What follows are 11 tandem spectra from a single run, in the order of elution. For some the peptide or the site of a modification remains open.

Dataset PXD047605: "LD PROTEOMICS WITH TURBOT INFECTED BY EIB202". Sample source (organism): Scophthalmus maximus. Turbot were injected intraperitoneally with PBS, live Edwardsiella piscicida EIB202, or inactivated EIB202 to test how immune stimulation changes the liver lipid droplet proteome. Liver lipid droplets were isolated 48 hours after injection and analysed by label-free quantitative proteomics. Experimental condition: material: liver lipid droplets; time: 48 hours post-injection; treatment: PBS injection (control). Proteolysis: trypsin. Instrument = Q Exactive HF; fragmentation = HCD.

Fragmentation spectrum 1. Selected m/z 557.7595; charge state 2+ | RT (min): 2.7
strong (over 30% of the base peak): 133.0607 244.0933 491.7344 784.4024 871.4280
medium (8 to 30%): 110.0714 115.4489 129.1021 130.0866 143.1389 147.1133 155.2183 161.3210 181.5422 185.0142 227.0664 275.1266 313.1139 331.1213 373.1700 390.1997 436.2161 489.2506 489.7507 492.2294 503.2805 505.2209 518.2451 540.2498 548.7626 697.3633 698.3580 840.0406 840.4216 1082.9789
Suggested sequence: DQSSGHLNEK - very high
Molecular formula: C44H71N15O19
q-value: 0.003
Specificity: one end was not made by the enzyme
Order not shown by the fragments: D1-Q2, G5-H6, N8-E9
Annotated peaks:
* 110.07 = immonium H
* 129.10 = y1-H2O
* 130.09 = y1-NH3
* 147.11 = y1
* 227.07 = b2-NH3
* 244.09 = b2
* 313.11 = b3-H2O
* 331.12 = b3
* 373.17 = y3-NH3
* 390.20 = y3
* 436.22 = y8^2
* 491.73 = y9-NH3^2
* 503.28 = y4
* 548.76 = precursor-H2O^2
* 697.36 = y6
* 784.40 = y7
* 871.43 = y8

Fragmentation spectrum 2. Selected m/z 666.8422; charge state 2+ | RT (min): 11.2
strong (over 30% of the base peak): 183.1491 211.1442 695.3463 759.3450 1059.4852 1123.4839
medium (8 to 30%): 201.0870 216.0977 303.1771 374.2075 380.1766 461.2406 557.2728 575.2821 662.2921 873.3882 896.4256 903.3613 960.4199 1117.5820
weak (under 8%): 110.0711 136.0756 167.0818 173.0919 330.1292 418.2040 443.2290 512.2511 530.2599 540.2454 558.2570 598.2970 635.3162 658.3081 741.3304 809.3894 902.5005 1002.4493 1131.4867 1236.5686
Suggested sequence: not identified

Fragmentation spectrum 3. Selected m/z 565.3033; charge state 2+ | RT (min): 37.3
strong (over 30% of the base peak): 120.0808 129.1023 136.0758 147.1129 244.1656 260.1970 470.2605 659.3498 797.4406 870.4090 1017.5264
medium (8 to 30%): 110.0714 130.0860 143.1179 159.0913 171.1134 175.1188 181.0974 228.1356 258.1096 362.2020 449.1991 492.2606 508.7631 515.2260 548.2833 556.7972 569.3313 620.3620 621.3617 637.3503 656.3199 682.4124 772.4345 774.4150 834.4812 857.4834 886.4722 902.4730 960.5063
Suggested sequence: LNQHYVDLK - very high
Molecular formula: C51H80N14O15
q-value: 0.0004
Specificity: one end was not made by the enzyme
Order not shown by the fragments: V6-D7
Annotated peaks:
* 110.07 = immonium H
* 129.10 = y1-H2O
* 130.09 = y1-NH3
* 136.08 = immonium Y
* 147.11 = y1
* 228.14 = b2
* 260.20 = y2
* 508.76 = y8^2
* 515.23 = int. HYVD
* 556.80 = precursor-NH3^2
* 637.35 = y5
* 656.32 = b5
* 774.42 = y6
* 870.41 = b7
* 902.47 = y7

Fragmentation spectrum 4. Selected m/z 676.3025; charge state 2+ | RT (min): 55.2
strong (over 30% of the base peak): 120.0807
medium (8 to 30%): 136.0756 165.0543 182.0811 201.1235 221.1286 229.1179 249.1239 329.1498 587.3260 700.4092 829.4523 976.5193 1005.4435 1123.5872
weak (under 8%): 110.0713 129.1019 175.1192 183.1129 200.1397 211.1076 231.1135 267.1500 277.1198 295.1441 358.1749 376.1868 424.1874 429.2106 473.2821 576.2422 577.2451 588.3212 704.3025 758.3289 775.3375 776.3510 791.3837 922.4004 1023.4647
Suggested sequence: AGSNVM(+15.99)QAFTFY - very high
Molecular formula: C61H86N14O19S
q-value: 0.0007
Specificity: one end was not made by the enzyme
Order not shown by the fragments: A1-V5
Annotated peaks:
* 120.08 = immonium F
* 136.08 = immonium Y
* 182.08 = y1
* 221.13 = int. FT-CO
* 231.11 = int. FT-H2O
* 249.12 = int. FT
* 329.15 = y2
* 358.17 = int. GSNV
* 429.21 = b5
* 576.24 = b6
* 704.30 = b7
* 758.33 = b8-NH3
* 775.34 = b8
* 776.35 = y6
* 922.40 = b9
* 1005.44 = b10-H2O
* 1023.46 = b10

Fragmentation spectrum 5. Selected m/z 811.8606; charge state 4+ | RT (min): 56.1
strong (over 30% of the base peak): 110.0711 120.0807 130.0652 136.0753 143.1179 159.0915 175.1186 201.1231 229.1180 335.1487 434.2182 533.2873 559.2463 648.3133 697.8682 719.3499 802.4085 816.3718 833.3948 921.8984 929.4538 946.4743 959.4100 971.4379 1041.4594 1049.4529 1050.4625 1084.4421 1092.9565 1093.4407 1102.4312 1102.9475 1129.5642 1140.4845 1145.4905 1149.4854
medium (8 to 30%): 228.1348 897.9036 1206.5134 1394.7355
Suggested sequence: no reliable match

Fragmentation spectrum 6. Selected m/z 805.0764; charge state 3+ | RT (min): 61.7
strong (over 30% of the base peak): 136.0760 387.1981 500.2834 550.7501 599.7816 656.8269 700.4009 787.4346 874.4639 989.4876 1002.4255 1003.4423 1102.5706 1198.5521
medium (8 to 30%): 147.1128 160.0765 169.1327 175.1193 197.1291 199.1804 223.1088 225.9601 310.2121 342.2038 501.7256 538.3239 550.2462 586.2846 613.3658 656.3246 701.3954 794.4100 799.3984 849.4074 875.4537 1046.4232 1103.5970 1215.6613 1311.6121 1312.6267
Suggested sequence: SYSFHGPPEPVLLDSSSILPDR - very high
Molecular formula: C109H165N27O35
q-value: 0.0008
Specificity: one end was not made by the enzyme
Order not shown by the fragments: S1-E9, P20-D21
Annotated peaks:
* 136.08 = immonium Y
* 169.13 = int. PV-CO
* 175.12 = y1
* 197.13 = int. PV
* 223.11 = a2
* 310.21 = int. PVL
* 342.20 = int. LLD
* 387.20 = y3
* 500.28 = y4
* 501.73 = b9^2
* 538.32 = int. PVLLD
* 550.25 = b10^2
* 599.78 = b11^2
* 613.37 = y5
* 656.32 = b12^2
* 656.83 = b12^2 M+1
* 700.40 = y6
* 787.43 = y7
* 799.40 = precursor-NH3^3
* 874.46 = y8
* 989.49 = y9
* 1002.43 = b9
* 1102.57 = y10
* 1198.55 = b11
* 1215.66 = y11

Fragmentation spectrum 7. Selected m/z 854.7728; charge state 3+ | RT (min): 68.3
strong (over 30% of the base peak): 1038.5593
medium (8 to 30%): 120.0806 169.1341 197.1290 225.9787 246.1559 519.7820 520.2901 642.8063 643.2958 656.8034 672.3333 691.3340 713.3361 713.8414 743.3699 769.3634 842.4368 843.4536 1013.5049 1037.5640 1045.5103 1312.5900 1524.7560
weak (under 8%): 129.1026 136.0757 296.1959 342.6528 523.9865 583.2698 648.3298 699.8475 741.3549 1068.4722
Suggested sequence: FNEQHIPDSPFLVPVVAPVN(+0.98)DAR - high
Molecular formula: C117H176N30O35
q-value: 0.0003
Order not shown by the fragments: F1-I6, P7-S9, P14-V15, P18-D21, A22-R23
Annotated peaks:
* 120.08 = immonium F
* 169.13 = int. VP-CO
* 197.13 = int. VP
* 246.16 = y2
* 296.20 = int. VPV
* 519.78 = y10^2
* 583.27 = b10^2
* 656.80 = b11^2
* 672.33 = y6
* 713.34 = b12^2
* 713.84 = b12^2 M+1
* 743.37 = y7
* 769.36 = b6
* 842.44 = y8
* 1038.56 = y10
* 1068.47 = b9
* 1312.59 = b11
* 1524.76 = b13

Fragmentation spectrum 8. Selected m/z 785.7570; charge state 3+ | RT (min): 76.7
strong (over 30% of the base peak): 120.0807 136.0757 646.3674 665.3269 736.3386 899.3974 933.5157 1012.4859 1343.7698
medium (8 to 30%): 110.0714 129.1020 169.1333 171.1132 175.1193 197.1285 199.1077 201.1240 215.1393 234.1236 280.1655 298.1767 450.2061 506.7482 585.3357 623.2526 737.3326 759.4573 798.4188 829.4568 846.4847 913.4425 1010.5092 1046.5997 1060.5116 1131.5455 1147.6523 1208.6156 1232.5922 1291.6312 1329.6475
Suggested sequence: HN(+0.98)GAQNLYIPVTISSIPVFQR - high; alternatively HNGAQN(+0.98)LYIPVTISSIPVFQR - very low
Positional isomers that this scan does not fully resolve.
Molecular formula: C107H167N29O31
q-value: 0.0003
Order not shown by the fragments: H1-N6, P10-V11, P17-Q20
Annotated peaks (first sequence):
* 110.07 = immonium H
* 120.08 = immonium F
* 136.08 = immonium Y
* 169.13 = int. PV-CO
* 175.12 = y1
* 197.13 = int. PV
* 201.12 = int. VT
* 215.14 = int. TI
* 280.17 = int. PVT-H2O
* 298.18 = int. PVT
* 450.21 = b8^2
* 506.75 = b9^2
* 623.25 = b6
* 646.37 = y5
* 736.34 = b7
* 759.46 = y6
* 829.46 = y7-NH3
* 846.48 = y7
* 899.40 = b8
* 933.52 = y8
* 1012.49 = b9
* 1046.60 = y9
* 1147.65 = y10
* 1208.62 = b11
* 1343.77 = y12

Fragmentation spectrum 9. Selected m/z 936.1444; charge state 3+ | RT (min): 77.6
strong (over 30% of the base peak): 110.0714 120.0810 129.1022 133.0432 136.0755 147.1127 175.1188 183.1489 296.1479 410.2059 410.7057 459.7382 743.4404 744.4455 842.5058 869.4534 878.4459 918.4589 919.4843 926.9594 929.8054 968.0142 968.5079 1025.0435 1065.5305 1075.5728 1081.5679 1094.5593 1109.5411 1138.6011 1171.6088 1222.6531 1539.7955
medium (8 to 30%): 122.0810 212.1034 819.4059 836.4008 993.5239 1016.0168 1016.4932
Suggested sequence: SDC(+57.02)PALLNPAQVPQHLLLMC(+57.02)C(+57.02)VLR selected as M+1 - moderate
Annotated peaks:
* 110.07 = immonium H
* 133.04 = immonium C(cam)
* 175.12 = y1
* 919.48 = y15^2
* 929.81 = precursor-H2O^3
* 968.01 = y16^2
* 968.51 = y16^2 M+1
* 1025.04 = y17^2
* 1081.57 = y18^2
* 1539.80 = y12

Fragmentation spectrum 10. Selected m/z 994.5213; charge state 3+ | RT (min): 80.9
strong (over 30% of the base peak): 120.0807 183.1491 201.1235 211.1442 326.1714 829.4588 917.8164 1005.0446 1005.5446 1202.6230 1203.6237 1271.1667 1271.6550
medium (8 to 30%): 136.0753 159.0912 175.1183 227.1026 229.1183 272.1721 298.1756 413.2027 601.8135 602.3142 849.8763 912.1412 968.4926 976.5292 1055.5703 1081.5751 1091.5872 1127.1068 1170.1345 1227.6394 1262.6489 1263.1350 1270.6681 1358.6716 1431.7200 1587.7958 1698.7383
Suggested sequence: DLPISN(+0.98)SAATPLLVEVNYLSNHNDIIR selected as M+2 - high
Molecular formula: C131H211N35O44
Order not shown by the fragments: D1-L2, I4-S5, N6-A9, P11-V16, N17-Y18, S20-I26
Annotated peaks:
* 136.08 = immonium Y
* 175.12 = y1
* 201.12 = a2
* 229.12 = b2
* 298.18 = a3
* 326.17 = b3
* 413.20 = int. PISN(+0.98)
* 917.82 = y25^3
* 968.49 = y8
* 1005.04 = y17^2
* 1005.54 = y17^2 M+1
* 1055.57 = y18^2
* 1081.58 = y9
* 1227.64 = y22^2
* 1262.65 = y23-NH3^2
* 1358.67 = y11

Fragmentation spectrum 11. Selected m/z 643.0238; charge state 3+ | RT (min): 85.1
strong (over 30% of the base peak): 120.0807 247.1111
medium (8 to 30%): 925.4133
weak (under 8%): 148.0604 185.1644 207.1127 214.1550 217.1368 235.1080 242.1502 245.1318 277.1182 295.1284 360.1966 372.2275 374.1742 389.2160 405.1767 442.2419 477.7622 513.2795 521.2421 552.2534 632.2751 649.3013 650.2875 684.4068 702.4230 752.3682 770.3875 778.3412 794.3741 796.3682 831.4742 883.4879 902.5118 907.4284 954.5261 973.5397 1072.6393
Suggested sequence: PIEITSEIAAAFAQIPQK - high
Molecular formula: C88H143N21O27
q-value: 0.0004
Specificity: one end was not made by the enzyme
Order not shown by the fragments: P1-E7, A13-I15, P16-K18
Annotated peaks:
* 120.08 = immonium F
* 372.23 = y3
* 684.41 = y6
* 752.37 = b7-H2O
* 770.39 = b7
* 831.47 = y7
* 883.49 = b8
* 902.51 = y8
* 954.53 = b9
* 973.54 = y9